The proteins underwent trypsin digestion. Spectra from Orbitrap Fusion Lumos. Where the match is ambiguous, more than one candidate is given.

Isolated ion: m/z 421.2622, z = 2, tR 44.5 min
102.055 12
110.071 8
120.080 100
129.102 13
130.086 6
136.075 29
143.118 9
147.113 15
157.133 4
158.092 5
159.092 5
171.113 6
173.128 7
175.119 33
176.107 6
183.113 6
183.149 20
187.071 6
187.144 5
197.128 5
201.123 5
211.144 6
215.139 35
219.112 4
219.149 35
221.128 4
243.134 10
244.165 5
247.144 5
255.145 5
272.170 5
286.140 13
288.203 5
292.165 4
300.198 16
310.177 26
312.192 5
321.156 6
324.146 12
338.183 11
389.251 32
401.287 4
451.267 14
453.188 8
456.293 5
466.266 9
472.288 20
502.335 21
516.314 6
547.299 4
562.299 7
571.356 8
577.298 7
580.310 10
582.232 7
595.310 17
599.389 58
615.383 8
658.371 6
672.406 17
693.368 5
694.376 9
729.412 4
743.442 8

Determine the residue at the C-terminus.
Arginine, R.

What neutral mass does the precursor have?
Applying (m/z − 1.00728) × 2 yields 840.510 Da.

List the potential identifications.
LEPITLR
Confidence in the match: 98%

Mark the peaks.
102.055 = Imm-E | 158.092 = y1-17 | 175.119 = y1 | 215.139 = a2 | 243.134 = b2 | 288.203 = y2 | 300.198 = y5^2 | 312.192 = a3 | 389.251 = y3 | 502.335 = y4 | 599.389 = y5